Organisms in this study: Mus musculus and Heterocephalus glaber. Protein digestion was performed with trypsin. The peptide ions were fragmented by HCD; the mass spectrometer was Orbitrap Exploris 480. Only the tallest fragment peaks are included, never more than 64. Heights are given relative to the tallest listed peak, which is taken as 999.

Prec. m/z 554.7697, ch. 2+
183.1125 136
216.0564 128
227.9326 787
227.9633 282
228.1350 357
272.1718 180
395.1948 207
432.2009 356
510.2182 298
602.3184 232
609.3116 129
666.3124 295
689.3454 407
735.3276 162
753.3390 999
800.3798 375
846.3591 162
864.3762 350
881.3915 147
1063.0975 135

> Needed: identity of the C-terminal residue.
Lysine, K.

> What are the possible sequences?
GAVQSGVDM(+15.99)TK
ID confidence: 99%

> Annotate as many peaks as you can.
- 395.1948: y3 +M(+15.99)TK
- 510.2182: y4 +D
- 666.3124: y6 +GV
- 753.3390: y7 +S
- 881.3915: y8 +Q
- 228.1350: b3 +GAV
- 689.3454: y7-CH4SO
- 735.3276: y7-H2O
- 864.3762: y8-NH3
- 432.2009: y8-H2O^2+